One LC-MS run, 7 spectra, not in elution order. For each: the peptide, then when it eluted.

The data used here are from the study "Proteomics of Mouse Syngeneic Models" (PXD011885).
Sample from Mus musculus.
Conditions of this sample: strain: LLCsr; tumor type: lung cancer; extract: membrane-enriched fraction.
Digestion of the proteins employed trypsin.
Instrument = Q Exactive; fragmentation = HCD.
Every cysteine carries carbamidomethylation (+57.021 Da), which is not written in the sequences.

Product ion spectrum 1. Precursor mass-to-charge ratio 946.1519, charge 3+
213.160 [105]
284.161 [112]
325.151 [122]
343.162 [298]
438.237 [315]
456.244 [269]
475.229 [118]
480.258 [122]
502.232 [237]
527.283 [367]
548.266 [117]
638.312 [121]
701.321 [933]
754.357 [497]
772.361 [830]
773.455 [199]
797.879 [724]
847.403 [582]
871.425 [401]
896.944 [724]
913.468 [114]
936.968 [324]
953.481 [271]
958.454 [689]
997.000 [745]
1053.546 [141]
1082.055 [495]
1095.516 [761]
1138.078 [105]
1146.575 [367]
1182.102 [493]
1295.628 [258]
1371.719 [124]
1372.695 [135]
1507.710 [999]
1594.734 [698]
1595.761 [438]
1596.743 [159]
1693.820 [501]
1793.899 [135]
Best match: TATSLAEGLSLVVSPDSIHSVAPENEGR (high)
Peak annotations:
1507.710 y14
701.321 y6
772.361 y7
1095.516 y10
997.000 y19++
797.879 y15++
896.944 y17++
1594.734 y15
958.454 y9
847.403 y16++
1693.820 y16
754.357 y14++
1082.055 y21++
1182.102 y23++
871.425 y8
1146.575 y22++
527.283 b6-H2O
343.162 b4-H2O
953.481 y18++
456.244 b5-H2O
1295.628 y12
1053.546 y20++
475.229 y4
548.266 y10++
913.468 b10-H2O
284.161 internal-VSP
1138.078 y22-NH3++
213.160 internal-LV
Elution time: 111.3 minutes

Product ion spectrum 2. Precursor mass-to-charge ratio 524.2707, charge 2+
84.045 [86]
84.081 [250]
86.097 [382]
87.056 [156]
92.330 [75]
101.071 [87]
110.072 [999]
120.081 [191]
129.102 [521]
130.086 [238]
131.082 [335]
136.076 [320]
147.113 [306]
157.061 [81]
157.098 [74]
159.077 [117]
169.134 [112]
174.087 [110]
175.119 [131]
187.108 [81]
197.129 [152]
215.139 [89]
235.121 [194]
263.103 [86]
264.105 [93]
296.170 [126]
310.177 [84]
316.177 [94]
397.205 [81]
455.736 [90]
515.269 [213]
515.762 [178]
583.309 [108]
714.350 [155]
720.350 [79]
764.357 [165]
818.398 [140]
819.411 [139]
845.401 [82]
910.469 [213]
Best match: HPVMSVSYK (high)
Peak annotations:
110.072 imm H
129.102 y1-H2O
136.076 imm Y
147.113 y1
84.081 imm K-NH3
130.086 y1-NH3
910.469 y8
235.121 b2
714.350 y6
197.129 internal-PV
169.134 internal-PV-CO
583.309 y5
316.177 b3-H2O
455.736 y8++
310.177 y2
397.205 y3
187.108 internal-SV
720.350 b7-H2O
Elution time: 43.2 minutes

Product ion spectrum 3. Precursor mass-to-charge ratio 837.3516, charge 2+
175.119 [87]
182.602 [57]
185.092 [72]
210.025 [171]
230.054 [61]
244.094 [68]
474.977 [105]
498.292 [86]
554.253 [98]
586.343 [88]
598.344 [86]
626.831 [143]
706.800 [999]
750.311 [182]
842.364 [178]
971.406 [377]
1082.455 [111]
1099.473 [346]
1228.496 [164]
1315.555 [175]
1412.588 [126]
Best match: SSSPSEQESNSTYDR (high)
Peak annotations:
706.800 y12++
971.406 y8
1099.473 y9
750.311 y13++
842.364 y7
1315.555 y11
1228.496 y10
1412.588 y12
1082.455 y9-NH3
554.253 y4
175.119 y1
185.092 internal-SP
244.094 b3-H2O
Elution time: 36.1 minutes

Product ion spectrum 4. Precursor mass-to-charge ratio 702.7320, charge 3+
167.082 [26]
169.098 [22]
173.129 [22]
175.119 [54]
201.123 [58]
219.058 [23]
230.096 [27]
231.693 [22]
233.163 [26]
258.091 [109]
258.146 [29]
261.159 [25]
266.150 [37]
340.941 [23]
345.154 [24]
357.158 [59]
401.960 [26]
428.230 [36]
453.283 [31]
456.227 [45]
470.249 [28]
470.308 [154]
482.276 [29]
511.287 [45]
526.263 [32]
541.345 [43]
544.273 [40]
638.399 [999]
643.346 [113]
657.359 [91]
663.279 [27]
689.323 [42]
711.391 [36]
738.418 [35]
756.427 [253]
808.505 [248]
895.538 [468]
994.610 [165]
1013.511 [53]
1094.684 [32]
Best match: VTGQSAVLPCVVSGLPAPVVR (high)
Peak annotations:
638.399 y6
895.538 y9
756.427 b8
808.505 y8
994.610 y10
470.308 y4
643.346 b7
258.091 internal-PC
357.158 internal-PCV
201.123 b2
175.119 y1
1013.511 b10
456.227 internal-PCVV
541.345 y5
544.273 b6
266.150 internal-PAP
738.418 b8-H2O
526.263 b6-H2O
453.283 y4-NH3
258.146 b3
230.096 internal-PC-CO
173.129 a2
169.098 internal-PA
Elution time: 108.7 minutes

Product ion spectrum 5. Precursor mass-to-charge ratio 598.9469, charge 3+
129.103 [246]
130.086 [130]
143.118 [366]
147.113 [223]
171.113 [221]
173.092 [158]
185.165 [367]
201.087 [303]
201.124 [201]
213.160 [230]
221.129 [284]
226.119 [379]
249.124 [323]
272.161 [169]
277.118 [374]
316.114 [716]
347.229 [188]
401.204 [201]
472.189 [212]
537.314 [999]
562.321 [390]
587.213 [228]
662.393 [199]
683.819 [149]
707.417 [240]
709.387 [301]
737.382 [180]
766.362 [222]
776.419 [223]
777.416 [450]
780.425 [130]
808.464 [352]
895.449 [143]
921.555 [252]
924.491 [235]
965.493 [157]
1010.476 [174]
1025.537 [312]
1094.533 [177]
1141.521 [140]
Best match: AEDIPQMDDAFSQTVK (high)
Peak annotations:
316.114 b3
562.321 y5
201.087 b2
709.387 y6
129.103 y1-H2O
587.213 internal-PQMDD
147.113 y1
472.189 internal-PQMD
347.229 y3
1010.476 y9
173.092 a2
683.819 y12++
895.449 y8
1141.521 y10
780.425 y7
130.086 y1-NH3
Elution time: 92.0 minutes

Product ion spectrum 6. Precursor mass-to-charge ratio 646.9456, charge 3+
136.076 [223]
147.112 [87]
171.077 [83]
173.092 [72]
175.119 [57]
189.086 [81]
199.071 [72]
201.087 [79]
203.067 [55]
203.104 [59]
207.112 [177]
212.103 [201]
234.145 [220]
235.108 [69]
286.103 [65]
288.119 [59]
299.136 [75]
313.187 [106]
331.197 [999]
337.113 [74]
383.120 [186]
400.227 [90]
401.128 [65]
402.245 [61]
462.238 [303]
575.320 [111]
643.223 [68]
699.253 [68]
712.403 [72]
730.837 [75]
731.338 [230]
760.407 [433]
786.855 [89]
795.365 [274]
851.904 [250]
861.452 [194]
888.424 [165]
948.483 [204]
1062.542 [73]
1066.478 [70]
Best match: ESSDPNSCNSTGQLMPSK (high)
Peak annotations:
331.197 y3
760.407 y7
462.238 y4
234.145 y2
948.483 y9
212.103 internal-PN
861.452 y8
575.320 y5
313.187 y3-H2O
147.112 y1
189.086 a2
299.136 internal-PNS
1062.542 y10
199.071 b2-H2O
699.253 b7-H2O
401.128 b4-H2O
286.103 b3-H2O
203.067 internal-SD
Elution time: 54.6 minutes

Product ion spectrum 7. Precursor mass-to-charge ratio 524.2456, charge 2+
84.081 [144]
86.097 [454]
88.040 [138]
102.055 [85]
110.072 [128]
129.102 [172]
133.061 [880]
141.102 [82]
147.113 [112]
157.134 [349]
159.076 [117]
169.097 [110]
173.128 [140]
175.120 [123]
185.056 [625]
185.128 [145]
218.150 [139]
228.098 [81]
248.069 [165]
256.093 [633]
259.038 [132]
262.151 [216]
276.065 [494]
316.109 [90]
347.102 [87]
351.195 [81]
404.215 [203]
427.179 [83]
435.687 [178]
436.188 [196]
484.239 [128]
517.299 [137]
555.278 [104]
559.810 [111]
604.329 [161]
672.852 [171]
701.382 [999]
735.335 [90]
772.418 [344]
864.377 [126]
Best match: DCAPSLGEAK (high)
Peak annotations:
701.382 y7
276.065 b2
86.097 imm L/I
772.418 y8
404.215 y4
129.102 y1-H2O
248.069 a2
604.329 y6
84.081 imm K-NH3
218.150 y2
88.040 a1
517.299 y5
484.239 internal-PSLGE
147.113 y1
555.278 internal-PSLGEA
347.102 b3
102.055 imm E
351.195 y7++
Elution time: 45.0 minutes